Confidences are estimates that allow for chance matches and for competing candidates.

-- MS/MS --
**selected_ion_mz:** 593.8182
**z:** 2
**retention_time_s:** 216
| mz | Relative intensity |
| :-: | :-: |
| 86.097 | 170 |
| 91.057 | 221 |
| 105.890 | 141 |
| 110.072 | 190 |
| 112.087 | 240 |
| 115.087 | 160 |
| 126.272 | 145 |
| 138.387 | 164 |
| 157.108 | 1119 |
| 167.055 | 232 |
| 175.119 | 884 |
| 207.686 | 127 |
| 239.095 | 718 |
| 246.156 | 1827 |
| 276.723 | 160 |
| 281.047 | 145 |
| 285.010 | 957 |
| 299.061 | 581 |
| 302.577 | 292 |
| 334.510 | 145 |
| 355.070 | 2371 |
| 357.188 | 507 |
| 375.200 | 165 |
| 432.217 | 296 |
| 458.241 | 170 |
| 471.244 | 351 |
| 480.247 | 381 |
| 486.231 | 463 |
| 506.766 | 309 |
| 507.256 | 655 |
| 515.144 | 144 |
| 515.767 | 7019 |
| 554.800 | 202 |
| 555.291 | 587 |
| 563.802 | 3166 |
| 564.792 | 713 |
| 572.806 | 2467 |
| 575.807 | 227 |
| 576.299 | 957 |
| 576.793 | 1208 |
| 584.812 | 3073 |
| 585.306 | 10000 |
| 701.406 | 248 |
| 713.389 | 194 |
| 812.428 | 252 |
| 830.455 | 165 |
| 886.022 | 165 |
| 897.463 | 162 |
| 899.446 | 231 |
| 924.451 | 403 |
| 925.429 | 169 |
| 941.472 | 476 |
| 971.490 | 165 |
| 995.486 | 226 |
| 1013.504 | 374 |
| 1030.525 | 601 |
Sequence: RAEELRGEAR
Confidence: 99%
PTMs: none; Elemental formula: C47H83N19O17; Calculated mass: 1185.6214 Da; Intensity explained: 63%; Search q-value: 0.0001; Protein: Nephrocystin 3-like N-terminal domain-containing protein (ASPBRDRAFT_162737, A0A1L9U5M6); Organism: Aspergillus brasiliensis; Precursor neutral mass: 1185.622 Da; Order not shown by the fragments: L5-R6
Assigned peaks:
m/z 86.097: imm. L/I
m/z 112.087: imm. R-NH3
m/z 157.108: y1-H2O
m/z 175.119: y1
m/z 246.156: y2
m/z 357.188: b3
m/z 375.200: y3
m/z 432.217: y4
m/z 471.244: b8++
m/z 480.247: y8++
m/z 486.231: b4
m/z 506.766: b9++
m/z 507.256: y9-NH3++
m/z 515.767: y9++
m/z 584.812: p-H2O++
m/z 585.306: p-NH3++
m/z 701.406: y6
m/z 812.428: b7
m/z 830.455: y7
m/z 924.451: b8-NH3
m/z 941.472: b8
m/z 995.486: b9-NH3
m/z 1013.504: y9-NH3
m/z 1030.525: y9

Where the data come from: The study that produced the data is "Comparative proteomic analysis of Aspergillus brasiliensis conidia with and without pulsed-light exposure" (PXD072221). The analysed material came from Aspergillus brasiliensis CBS 101740. Recorded for this sample: strain: CBS 101740; material: conidia; treatment: pulsed light; dose: 1.24 J/cm2. Enzyme: trypsin. MS used: Q Exactive HF.